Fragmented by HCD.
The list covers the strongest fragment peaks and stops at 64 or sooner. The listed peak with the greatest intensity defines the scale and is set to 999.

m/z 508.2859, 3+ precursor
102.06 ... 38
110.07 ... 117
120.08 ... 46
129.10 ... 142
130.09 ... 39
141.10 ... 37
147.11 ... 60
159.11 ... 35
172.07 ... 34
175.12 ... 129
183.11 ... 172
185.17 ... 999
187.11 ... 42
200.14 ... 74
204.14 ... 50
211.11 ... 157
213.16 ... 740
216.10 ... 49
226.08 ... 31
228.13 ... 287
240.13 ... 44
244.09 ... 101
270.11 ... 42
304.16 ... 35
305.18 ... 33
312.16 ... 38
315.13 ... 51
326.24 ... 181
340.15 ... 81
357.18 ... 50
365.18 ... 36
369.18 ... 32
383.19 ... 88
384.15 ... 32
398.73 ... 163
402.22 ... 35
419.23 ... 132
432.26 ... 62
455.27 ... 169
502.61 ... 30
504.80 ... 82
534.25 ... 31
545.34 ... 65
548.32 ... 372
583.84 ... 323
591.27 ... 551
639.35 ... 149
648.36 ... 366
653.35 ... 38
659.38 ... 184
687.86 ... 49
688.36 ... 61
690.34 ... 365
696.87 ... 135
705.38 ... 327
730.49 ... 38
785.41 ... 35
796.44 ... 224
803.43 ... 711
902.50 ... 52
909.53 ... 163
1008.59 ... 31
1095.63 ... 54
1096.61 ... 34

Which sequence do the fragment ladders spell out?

A neutral mass of 1521.836 Da follows from the precursor at m/z 508.2859 with charge 3+.

From the C-terminus, the y series, with water plus one proton (19.018) as its origin:
y1 175.12: +156.10 = R
y2 304.16: +129.04 = E
y3 432.26: +128.10 = K
y4 545.34: +113.08 = L/I
y5 659.38: +114.04 = N
y6 796.44: +137.06 = H
y7 909.53: +113.09 = L/I
y8 1008.59: +99.06 = V
y9 1095.63: +87.04 = S
Gap between the last y ion and the whole peptide (MH+): 427.21 = an unassigned stretch

b series | from N-terminus | start H+ (1.007):
b2 228.13: +227.12 = possibly A + R, or L/I + N, or Q + V (order not shown)
b3 357.18: +129.05 = E

b 357.18 plus y 1095.63 differs from the neutral mass plus two protons by 71.04 = A

From these steps alone: <227.12>EASVLHNLKER. L stands for leucine or isoleucine, which have the same mass.

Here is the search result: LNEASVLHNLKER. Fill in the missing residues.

The gap of 227.12 is LN, calculated 227.127.
The peptide's calculated mass is 1521.826 Da.

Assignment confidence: 99%
Peak identities:
m/z 185.17: VL-CO internal
m/z 213.16: VL internal
m/z 548.32: y9++
m/z 648.36: y11++
m/z 705.38: y12++
m/z 583.84: y10++
m/z 228.13: b2
m/z 796.44: y6
m/z 659.38: y5
m/z 455.27: y7++
m/z 909.53: y7
m/z 398.73: y6++
m/z 211.11: b2-NH3
m/z 639.35: y11-H2O++
m/z 696.87: y12-NH3++
m/z 175.12: y1
m/z 110.07: H immonium
m/z 244.09: NE internal
m/z 504.80: y8++
m/z 340.15: b3-NH3
m/z 200.14: a2
m/z 545.34: y4
m/z 432.26: y3
m/z 1095.63: y9
m/z 315.13: NEA internal
m/z 357.18: b3
m/z 216.10: NE-CO internal
m/z 187.11: SV internal
m/z 102.06: E immonium
m/z 304.16: y2
m/z 159.11: SV-CO internal
m/z 1008.59: y8
m/z 226.08: NE-H2O internal
m/z 502.61: prec-NH3+++